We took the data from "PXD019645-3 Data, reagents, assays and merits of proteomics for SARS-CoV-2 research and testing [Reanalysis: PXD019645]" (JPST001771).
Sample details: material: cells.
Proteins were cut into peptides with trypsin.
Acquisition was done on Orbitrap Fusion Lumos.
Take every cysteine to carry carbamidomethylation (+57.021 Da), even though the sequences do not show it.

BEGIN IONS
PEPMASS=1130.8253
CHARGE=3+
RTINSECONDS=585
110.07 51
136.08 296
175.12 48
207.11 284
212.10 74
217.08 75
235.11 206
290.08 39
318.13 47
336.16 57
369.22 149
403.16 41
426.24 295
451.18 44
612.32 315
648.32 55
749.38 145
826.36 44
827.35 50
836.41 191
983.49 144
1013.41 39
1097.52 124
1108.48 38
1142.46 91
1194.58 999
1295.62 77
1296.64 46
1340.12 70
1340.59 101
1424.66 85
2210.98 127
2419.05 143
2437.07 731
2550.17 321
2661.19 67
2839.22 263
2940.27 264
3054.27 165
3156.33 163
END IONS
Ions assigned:
- 110.07: Imm-H
- 136.08: Imm-Y
- 175.12: y1
- 207.11: a2
- 212.10: PN internal
- 217.08: TD internal
- 235.11: b2
- 290.08: CE internal
- 318.13: TDT internal
- 336.16: b3
- 369.22: y3
- 403.16: CEL internal
- 426.24: y4
- 451.18: b4
- 612.32: y5
- 648.32: y11++
- 749.38: y6
- 836.41: y7
- 983.49: y8
- 1097.52: y9
- 1194.58: y10
- 1295.62: y11
- 1340.12: y23++
- 1424.66: y12
- 2210.98: y19
- 2419.05: y21-H2O
- 2437.07: y21
- 2550.17: y22
- 2661.19: y23-H2O
- 2839.22: y24
- 2940.27: y25
- 3156.33: y27
Call: YATDTCELPEREEGEGEETPNFSHWGPPR
Match confidence: 0.99
Modified residues: only the fixed ones
Theoretical neutral mass: 3389.4531 Da
Mass error: +0.3 ppm
Explained intensity: 91%
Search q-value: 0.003
Measured neutral mass: 3389.454 Da